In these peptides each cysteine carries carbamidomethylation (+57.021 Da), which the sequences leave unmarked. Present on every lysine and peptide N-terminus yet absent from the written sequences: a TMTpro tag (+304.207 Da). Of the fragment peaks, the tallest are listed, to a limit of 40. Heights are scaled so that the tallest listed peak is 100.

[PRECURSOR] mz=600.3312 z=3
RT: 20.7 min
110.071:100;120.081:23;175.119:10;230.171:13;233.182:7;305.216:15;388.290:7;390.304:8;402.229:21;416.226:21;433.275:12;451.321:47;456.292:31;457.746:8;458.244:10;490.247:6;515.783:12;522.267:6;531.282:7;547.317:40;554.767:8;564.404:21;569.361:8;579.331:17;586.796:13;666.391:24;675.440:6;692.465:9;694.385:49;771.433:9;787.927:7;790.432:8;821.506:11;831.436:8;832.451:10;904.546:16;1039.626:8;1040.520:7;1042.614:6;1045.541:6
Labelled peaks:
110.071,imm H
120.081,imm F
305.216,tag ion
416.226,b4++
433.275,b1+
451.321,y1+
547.317,b2+
564.404,y2+
666.391,a3+
675.440,y3-NH3+
692.465,y3+
694.385,b3+
821.506,y4+
904.546,y5-CH4SO+
Match: QNFHM(ox)EQLK
Reliability: firm, 99%
Alternatives: none in contention
Formula: C67[13C]14H129N17[15N]4O22S
Monoisotopic mass: 1797.9693 Da
Protein: SWI/SNF complex subunit SMARCC1 (SMARCC1, Q92922)
Residues: 940-948
Protein's organism: Homo sapiens

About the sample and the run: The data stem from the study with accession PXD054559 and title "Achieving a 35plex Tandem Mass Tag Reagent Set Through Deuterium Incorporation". The sample originates from Homo sapiens. Proteins were cut into peptides with trypsin. The data were collected using HCD fragmentation.